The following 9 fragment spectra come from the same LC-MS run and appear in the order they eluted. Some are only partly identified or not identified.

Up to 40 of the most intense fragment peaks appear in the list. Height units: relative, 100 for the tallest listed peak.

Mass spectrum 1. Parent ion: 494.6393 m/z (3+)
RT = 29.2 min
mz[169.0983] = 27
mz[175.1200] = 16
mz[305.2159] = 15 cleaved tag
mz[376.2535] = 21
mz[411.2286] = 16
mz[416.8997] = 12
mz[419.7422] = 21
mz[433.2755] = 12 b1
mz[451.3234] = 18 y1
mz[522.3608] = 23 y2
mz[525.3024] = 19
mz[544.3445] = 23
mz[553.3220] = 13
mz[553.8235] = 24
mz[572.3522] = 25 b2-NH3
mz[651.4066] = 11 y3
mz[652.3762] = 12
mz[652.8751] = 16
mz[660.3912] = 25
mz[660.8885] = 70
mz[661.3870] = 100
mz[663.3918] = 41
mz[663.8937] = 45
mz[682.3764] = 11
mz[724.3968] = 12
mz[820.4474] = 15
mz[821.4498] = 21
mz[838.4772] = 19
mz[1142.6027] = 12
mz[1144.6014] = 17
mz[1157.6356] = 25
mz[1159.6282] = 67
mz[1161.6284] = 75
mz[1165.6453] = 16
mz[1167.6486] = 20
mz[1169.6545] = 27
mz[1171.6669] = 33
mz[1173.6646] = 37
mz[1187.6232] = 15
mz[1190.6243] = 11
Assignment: (tmtpro)-QRLEEAK(tmtpro) - 90%

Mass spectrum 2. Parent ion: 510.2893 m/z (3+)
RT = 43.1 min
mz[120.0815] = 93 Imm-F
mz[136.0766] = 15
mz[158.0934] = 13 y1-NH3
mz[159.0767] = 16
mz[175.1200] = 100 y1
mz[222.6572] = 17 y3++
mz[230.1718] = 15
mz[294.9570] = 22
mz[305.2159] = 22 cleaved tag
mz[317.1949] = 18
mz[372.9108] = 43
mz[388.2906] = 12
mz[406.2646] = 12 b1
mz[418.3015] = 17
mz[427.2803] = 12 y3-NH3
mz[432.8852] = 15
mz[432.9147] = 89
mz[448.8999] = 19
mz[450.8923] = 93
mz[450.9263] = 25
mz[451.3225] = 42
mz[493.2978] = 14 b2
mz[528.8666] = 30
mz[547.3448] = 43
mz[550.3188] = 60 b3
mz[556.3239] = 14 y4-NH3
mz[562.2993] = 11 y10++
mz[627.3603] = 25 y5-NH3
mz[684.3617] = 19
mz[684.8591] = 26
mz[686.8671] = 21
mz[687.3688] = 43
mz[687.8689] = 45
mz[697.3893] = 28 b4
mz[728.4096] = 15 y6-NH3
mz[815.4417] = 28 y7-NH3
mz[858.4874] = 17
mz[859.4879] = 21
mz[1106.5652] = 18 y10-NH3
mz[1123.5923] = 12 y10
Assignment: (tmtpro)-TSGFSTAEIRR - 99%

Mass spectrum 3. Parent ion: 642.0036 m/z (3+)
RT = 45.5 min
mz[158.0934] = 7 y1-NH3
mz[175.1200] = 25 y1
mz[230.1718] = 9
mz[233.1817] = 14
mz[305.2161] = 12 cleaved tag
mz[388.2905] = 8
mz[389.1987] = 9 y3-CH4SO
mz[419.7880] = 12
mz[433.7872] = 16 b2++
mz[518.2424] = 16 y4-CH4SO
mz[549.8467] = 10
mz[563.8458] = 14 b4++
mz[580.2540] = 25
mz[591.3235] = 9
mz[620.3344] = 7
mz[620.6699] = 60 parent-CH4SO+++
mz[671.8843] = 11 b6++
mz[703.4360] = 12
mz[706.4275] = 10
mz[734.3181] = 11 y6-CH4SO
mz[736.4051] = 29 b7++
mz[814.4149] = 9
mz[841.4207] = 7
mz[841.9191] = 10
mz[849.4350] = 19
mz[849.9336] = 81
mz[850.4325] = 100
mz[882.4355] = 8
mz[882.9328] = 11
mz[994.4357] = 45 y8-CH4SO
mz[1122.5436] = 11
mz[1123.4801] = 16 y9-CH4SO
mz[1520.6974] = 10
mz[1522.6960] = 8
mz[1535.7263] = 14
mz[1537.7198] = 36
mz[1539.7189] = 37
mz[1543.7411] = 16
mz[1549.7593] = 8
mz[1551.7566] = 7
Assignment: (tmtpro)-K(tmtpro)EPYSEEM(ox)MR - 50%; else (tmtpro)-K(tmtpro)EPYSEEMM(ox)R - 40%
The fragments leave the site open.

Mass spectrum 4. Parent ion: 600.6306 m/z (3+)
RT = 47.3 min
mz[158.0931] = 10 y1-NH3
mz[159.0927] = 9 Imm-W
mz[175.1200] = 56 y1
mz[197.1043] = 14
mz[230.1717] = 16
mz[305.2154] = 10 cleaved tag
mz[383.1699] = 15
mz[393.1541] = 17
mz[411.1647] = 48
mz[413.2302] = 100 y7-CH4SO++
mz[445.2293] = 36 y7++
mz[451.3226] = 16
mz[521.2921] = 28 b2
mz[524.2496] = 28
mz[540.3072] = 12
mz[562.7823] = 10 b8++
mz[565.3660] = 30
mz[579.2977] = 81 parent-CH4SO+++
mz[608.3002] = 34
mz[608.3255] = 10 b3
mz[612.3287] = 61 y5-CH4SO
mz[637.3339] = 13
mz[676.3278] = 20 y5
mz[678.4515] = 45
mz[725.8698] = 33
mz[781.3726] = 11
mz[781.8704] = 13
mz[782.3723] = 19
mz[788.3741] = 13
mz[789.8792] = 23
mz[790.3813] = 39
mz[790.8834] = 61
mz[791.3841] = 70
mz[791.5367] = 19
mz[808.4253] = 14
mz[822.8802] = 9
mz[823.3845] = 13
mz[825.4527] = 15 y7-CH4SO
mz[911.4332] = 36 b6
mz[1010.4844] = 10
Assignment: (tmtpro)-TDSTSDGRPAWM(ox)R - 90%

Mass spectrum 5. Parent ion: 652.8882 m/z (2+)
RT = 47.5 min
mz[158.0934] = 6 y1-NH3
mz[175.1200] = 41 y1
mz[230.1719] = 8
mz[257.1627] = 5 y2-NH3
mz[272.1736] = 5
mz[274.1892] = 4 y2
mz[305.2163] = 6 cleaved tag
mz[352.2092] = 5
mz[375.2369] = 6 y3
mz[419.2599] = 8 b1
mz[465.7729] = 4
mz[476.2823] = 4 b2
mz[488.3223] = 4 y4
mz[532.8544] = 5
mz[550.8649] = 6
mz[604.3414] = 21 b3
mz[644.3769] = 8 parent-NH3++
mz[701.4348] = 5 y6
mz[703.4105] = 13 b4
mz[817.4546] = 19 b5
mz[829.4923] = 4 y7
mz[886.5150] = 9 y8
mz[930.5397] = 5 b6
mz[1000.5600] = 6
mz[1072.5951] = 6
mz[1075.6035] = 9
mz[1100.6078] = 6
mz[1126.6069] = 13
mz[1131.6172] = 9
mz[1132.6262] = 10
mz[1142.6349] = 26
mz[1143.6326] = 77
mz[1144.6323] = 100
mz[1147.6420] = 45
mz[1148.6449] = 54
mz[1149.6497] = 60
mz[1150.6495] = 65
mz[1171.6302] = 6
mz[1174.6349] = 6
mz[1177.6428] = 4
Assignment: (tmtpro)-NGQVNLTVR - 99%

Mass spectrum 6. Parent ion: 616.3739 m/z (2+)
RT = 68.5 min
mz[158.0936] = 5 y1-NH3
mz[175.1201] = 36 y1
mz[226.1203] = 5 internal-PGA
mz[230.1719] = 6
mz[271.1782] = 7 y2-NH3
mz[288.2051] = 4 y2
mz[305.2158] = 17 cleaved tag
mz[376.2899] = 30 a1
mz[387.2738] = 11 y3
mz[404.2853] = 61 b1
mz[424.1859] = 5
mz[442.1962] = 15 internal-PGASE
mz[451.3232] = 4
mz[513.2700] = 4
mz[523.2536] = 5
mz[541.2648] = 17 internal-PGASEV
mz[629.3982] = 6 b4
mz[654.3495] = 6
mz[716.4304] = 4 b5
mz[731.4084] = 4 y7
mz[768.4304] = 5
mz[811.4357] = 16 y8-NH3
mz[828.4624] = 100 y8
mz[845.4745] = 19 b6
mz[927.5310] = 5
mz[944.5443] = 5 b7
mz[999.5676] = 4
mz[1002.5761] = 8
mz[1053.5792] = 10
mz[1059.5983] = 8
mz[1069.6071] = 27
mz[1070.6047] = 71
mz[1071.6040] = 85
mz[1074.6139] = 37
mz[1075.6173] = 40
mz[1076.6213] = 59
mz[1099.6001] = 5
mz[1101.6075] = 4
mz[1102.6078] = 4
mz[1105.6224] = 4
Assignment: (tmtpro)-VPGASEVIR - 99%

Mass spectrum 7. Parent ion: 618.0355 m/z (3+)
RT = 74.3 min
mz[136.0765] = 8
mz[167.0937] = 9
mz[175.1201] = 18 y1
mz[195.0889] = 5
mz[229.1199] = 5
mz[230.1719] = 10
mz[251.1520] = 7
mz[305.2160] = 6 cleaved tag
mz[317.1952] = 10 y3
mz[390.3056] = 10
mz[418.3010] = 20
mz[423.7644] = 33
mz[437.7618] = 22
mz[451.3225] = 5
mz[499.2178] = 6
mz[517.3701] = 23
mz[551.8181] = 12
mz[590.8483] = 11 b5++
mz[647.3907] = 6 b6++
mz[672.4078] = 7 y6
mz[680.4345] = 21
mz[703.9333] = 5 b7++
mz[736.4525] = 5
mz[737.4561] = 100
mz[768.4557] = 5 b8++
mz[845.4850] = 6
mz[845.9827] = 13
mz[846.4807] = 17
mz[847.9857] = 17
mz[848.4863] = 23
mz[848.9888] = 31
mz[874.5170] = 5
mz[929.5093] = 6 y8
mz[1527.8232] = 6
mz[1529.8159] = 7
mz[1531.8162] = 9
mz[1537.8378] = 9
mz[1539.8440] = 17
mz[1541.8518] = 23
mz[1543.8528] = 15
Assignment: (tmtpro)-GK(tmtpro)EQELLEAAR - 90%

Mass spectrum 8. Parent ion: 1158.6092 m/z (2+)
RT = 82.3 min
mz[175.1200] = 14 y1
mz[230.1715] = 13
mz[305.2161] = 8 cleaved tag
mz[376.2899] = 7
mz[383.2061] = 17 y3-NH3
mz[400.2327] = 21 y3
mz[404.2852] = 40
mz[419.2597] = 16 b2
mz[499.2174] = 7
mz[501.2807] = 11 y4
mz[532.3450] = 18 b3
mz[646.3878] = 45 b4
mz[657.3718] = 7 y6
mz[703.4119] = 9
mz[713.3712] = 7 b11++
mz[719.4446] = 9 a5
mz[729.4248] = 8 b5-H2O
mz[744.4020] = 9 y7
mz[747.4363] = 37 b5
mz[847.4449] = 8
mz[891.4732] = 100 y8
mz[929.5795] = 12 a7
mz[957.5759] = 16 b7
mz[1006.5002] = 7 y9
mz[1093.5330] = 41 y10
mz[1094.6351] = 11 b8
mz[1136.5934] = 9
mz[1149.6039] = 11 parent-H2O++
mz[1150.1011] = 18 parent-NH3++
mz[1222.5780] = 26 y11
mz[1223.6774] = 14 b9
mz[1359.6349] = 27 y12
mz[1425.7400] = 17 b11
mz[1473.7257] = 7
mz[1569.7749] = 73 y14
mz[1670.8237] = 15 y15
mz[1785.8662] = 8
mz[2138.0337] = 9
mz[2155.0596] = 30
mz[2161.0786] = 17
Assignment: (tmtpro)-GGLNTPLHESDFSGVTPQR - 99%

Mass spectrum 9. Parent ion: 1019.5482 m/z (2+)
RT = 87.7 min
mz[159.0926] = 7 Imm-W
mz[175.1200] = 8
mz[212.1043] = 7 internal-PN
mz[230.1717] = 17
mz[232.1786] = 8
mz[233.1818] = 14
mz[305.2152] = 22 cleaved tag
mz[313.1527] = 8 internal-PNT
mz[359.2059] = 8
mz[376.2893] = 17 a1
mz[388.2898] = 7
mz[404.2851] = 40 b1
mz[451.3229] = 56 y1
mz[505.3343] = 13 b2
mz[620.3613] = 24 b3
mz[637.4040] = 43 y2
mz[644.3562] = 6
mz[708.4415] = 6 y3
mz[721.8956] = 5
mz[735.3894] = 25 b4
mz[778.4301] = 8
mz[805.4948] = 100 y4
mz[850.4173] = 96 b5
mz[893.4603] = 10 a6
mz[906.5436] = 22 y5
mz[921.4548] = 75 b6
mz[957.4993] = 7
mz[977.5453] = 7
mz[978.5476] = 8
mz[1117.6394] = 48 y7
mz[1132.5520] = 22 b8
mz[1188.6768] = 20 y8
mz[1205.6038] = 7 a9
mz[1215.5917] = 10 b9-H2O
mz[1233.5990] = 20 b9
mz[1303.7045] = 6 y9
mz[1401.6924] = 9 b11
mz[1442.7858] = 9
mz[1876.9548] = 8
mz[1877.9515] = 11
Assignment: (tmtpro)-VTDDDAPNTPAWK(tmtpro) - 99%

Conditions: Organism: Mus musculus. Conditions of this sample: run type: fraction series; material: cerebellum; fraction: 64. Proteolysis: trypsin. Instrument = Orbitrap Exploris 480; fragmentation = HCD.